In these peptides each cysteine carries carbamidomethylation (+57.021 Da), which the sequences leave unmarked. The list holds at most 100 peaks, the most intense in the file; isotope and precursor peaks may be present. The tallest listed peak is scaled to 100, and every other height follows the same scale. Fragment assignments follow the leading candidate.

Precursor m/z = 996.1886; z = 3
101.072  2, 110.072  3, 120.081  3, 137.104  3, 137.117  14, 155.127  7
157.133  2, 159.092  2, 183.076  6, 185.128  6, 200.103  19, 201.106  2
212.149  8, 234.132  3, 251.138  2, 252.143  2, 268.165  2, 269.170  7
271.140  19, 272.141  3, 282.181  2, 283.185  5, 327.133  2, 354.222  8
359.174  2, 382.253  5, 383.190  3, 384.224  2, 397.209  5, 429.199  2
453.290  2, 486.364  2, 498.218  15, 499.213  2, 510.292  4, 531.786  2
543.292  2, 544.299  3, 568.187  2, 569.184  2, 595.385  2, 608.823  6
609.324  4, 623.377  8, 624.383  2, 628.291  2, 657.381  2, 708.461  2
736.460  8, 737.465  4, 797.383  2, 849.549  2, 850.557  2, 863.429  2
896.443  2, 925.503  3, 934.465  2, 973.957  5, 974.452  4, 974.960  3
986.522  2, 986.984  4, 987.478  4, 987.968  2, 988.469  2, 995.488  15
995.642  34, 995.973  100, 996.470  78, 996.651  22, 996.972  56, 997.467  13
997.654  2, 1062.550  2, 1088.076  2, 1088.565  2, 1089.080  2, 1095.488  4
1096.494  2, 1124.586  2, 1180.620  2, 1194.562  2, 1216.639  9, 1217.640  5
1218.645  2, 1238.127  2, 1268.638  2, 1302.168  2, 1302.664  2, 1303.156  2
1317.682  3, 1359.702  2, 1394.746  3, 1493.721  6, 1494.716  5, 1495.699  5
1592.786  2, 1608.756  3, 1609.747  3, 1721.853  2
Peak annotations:
200.10,b2
271.14,b3
137.12,y1-H2O
1216.64,y12
212.15,y2
354.22,y4
155.13,y1
183.08,b2-NH3
608.82,y12 2+
1217.64,y12 iso1
283.19,y3
609.32,y12 2+ iso1
120.08,immonium F
272.14,b3 iso1
925.50,y9
1394.75,b13
110.07,immonium H
1317.68,y13
429.20,ALED internal
1218.65,y12 iso2
1088.08,y20 2+
453.29,y5
628.29,b6
384.22,b4
201.11,b2 iso1
1302.17,y24 2+
1302.66,y24 2+ iso1
101.07,immonium Q
531.79,y10 2+
1303.16,y24 2+ iso2
Candidate: AQALEDLAGFK[+8.0142]ELFQTPGHTEELVAAGK[+8.0142], firm, 99%
Monoisotopic mass: 2985.5418 Da
Precursor mass error: +0.7 ppm
Matched intensity: 23%
Bonds covered: 15 of 27
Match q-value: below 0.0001
Source protein: Proliferation marker protein Ki-67 (MKI67, P46013)
Protein positions: 1218-1245
Organism: Homo sapiens

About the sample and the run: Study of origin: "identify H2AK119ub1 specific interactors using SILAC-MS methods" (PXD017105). Taxonomy: Homo sapiens. Conditions of this sample: strain: HEK293T; material: nuclear extract pull-down; extract: mononucleosome pull-down, in-gel digest; bait: H2AK119ub1 mononucleosome and unmodified H2A mononucleosome mixed. The enzyme used for digestion was trypsin. Spectra were acquired by HCD fragmentation; the instrument was Q Exactive.